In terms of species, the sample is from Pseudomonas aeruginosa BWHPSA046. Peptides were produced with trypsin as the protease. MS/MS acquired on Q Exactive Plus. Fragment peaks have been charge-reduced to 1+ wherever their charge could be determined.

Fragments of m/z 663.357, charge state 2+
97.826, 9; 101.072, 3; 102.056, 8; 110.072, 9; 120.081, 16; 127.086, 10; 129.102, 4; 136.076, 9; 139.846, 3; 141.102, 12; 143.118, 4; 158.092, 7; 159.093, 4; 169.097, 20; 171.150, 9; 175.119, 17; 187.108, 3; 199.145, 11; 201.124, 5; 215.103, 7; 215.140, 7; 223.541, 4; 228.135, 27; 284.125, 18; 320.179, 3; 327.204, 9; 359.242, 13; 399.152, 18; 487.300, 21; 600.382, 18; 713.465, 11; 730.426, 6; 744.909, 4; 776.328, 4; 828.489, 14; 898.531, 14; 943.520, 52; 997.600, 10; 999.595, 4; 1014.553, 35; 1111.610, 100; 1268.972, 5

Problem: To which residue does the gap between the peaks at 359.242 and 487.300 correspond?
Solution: The gap comes to 128.058. The residue that fits is glutamine (Q), residue mass 128.059.

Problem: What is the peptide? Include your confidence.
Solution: VDPADDLIQALR
Confidence in the match: secure

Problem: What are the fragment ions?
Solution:
m/z 175.12: y1
m/z 359.24: y3
m/z 487.30: y4
m/z 600.38: y5
m/z 713.47: y6
m/z 828.49: y7
m/z 943.52: y8
m/z 1014.55: y9
m/z 1111.61: y10
m/z 215.10: b2
m/z 158.09: y1-NH3
m/z 187.11: a2
m/z 141.10: int. PA-CO
m/z 169.10: int. PA
m/z 284.13: int. DPA
m/z 399.15: int. DPAD
m/z 101.07: imm Q